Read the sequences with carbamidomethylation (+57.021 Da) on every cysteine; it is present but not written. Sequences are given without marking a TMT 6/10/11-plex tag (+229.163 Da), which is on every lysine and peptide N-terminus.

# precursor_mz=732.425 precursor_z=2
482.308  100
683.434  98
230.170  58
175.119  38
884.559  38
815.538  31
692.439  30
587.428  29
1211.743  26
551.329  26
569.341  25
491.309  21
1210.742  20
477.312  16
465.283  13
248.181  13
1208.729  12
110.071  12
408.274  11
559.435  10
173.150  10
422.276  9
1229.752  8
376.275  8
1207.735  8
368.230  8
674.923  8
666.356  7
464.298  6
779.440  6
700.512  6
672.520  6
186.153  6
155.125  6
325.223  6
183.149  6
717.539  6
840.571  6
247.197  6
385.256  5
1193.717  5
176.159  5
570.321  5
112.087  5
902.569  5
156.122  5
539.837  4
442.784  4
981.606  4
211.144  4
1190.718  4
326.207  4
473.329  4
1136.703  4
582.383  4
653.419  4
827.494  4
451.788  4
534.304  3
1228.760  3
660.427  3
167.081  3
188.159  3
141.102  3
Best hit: KIDS(+79.97)PPIR - 0.99
PTMs: phosphorylation on S4
Chemical formula: C57[13C]8H113N14[15N]2O19P
Share of listed intensity explained: 62%
Backbone bonds with an ion: 6 of 7
Precursor neutral mass: 1462.835 Da
Fragment annotation:
482.308  100 = y4
683.434  98 = parent-H3PO4^2+
230.170  58 = intact tag
175.119  38 = y1
884.559  38 = b4-H3PO4
815.538  31 = b3
692.439  30 = unassigned
587.428  29 = b1
1211.743  26 = unassigned
551.329  26 = y5-H3PO4
569.341  25 = unassigned
491.309  21 = b5-H3PO4^2+
1210.742  20 = unassigned
477.312  16 = unassigned
465.283  13 = y4-NH3
248.181  13 = unassigned
1208.729  12 = unassigned
110.071  12 = unassigned
408.274  11 = unassigned
559.435  10 = a1
173.150  10 = unassigned
422.276  9 = unassigned
1229.752  8 = unassigned
376.275  8 = unassigned
1207.735  8 = unassigned
368.230  8 = y3-NH3
674.923  8 = unassigned
666.356  7 = y6-H3PO4
464.298  6 = y4-H2O
779.440  6 = y7-H3PO4
700.512  6 = b2
672.520  6 = a2
186.153  6 = unassigned
155.125  6 = unassigned
325.223  6 = unassigned
183.149  6 = internal PI-CO
717.539  6 = unassigned
840.571  6 = unassigned
247.197  6 = unassigned
385.256  5 = y3
1193.717  5 = unassigned
176.159  5 = unassigned
570.321  5 = unassigned
112.087  5 = immonium R-NH3
902.569  5 = unassigned
156.122  5 = unassigned
539.837  4 = b6-H3PO4^2+
442.784  4 = b4-H3PO4^2+
981.606  4 = b5-H3PO4
211.144  4 = internal PI
1190.718  4 = unassigned
326.207  4 = unassigned
473.329  4 = unassigned
1136.703  4 = unassigned
582.383  4 = unassigned
653.419  4 = unassigned
827.494  4 = unassigned
451.788  4 = unassigned
534.304  3 = unassigned
1228.760  3 = unassigned
660.427  3 = unassigned
167.081  3 = unassigned
188.159  3 = unassigned
141.102  3 = unassigned

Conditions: The material is from Homo sapiens. Proteolytic enzyme: trypsin. Acquisition was done on Q Exactive.